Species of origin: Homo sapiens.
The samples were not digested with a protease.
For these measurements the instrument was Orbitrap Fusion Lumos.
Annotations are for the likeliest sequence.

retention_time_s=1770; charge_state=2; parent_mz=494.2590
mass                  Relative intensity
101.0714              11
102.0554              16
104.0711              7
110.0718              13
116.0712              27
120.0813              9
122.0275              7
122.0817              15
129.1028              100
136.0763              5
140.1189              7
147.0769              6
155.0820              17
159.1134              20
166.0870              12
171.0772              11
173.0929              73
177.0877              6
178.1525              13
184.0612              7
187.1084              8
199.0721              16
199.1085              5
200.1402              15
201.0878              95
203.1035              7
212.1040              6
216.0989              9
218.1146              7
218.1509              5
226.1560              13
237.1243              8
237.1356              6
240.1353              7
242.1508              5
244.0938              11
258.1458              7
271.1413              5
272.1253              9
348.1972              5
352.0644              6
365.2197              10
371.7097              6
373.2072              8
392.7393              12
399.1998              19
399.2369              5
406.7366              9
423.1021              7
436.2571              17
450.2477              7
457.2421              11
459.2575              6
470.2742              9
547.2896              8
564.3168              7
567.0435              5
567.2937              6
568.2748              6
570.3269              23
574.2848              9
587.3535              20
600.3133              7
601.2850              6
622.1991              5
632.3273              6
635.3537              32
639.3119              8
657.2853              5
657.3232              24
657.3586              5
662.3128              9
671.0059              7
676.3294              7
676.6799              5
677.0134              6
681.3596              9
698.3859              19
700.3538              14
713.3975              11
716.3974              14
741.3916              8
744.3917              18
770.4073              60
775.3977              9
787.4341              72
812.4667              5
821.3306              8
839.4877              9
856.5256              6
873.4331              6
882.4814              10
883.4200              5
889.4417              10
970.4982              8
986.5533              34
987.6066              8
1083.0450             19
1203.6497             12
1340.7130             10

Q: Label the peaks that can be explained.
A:
218.1146 y3 +GAA
459.2575 y5 +QL
587.3535 y6 +K
716.3974 y7 +E
787.4341 y8 +A
201.0878 b2 +AE
272.1253 b3 +A
657.3232 b6 +EKQ
770.4073 b7 +L
570.3269 y6-NH3
698.3859 y7-H2O
639.3119 b6-H2O
173.0929 a2
242.1508 int LGA
457.2421 int AEKQ
101.0714 imm Q
102.0554 imm E

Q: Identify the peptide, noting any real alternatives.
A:
1. AEAEKQLGAA	0.99

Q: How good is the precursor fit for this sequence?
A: The mass error is +0.2 ppm, as the calculated m/z is 494.2589.

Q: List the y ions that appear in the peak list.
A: y3, y5, y6, y7 and y8.